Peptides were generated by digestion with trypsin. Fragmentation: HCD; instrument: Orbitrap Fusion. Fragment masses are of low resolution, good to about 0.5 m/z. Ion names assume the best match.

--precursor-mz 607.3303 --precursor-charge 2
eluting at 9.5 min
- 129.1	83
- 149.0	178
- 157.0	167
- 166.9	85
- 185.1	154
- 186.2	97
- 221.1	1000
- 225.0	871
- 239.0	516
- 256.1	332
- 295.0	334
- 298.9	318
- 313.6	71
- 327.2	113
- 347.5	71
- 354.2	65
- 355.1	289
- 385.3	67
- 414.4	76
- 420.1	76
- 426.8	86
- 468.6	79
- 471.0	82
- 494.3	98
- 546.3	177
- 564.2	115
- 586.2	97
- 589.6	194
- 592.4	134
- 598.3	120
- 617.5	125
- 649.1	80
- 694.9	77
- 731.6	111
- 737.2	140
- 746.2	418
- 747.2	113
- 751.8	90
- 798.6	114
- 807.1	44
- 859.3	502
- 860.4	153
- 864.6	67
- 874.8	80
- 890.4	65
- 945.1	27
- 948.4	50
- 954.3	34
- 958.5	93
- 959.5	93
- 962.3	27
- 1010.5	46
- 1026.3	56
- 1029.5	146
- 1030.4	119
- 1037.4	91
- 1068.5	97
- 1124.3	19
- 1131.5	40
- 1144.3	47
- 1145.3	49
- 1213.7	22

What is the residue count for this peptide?
Residue count: 12.

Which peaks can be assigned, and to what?
y1-H2O	129.1
a2	157.0
b2-H2O	166.9
b2	185.1
b3	256.1
a4	327.2
b4	355.1
y5	546.3
p-H2O²⁺	598.3
y7	746.2
y7 M+1	747.2
y8	859.3
y8 M+1	860.4
y9	958.5
b10	1010.5
y10	1029.5
y10 M+1	1030.4

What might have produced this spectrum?
1. SPAVLEAERGGK	99%

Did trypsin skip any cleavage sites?
The number of missed sites is 1: after R9.

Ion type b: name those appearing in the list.
b2, b3, b4 and b10.

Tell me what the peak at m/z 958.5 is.
mz=958.5; ion=y9; description=the last 9 residues (VLEAERGGK), charge 1+

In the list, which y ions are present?
y5, y7, y8, y9 and y10.